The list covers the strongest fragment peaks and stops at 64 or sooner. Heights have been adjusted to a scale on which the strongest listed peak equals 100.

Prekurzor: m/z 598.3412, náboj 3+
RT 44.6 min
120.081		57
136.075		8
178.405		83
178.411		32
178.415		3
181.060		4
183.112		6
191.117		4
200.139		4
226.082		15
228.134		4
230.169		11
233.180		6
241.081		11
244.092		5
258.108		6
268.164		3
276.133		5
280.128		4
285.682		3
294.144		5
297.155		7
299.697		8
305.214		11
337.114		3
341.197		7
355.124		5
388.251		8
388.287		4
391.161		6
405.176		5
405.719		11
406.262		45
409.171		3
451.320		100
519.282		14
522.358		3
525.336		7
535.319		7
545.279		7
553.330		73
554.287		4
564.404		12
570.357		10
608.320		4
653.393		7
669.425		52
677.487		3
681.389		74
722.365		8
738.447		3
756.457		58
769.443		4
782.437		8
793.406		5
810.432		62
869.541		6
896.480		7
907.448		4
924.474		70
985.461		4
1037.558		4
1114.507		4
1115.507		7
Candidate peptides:
* (tmtpro)-TFQENLSAFK(tmtpro): almost certain, 99%
Chemical formula: C70[13C]14H131N15[15N]4O23; Monoisotopic mass: 1792.0016 Da; Explained intensity: 69%; Cleavages seen: 9 of 9; Measured neutral mass: 1792.002 Da
Marked peaks: imm F = 120.081; int. NL-CO = 200.139; int. EN-H2O = 226.082; int. NL = 228.134; int. EN = 244.092; int. QE = 258.108; int. FQ = 276.133; y2 2+ = 299.697; tag ion = 305.214; int. FQE = 405.176; b1 = 406.262; y1 = 451.320; a2 = 525.336; b2-H2O = 535.319; b2 = 553.330; a3 = 653.393; y3 = 669.425; b3 = 681.389; y4-H2O = 738.447; y4 = 756.457; a4 = 782.437; b4-NH3 = 793.406; b4 = 810.432; y5 = 869.541; a5 = 896.480; b5-NH3 = 907.448; b5 = 924.474; b6 = 1037.558

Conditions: Species of origin: Homo sapiens. The protease used was trypsin. Setup: Orbitrap Fusion Lumos, HCD.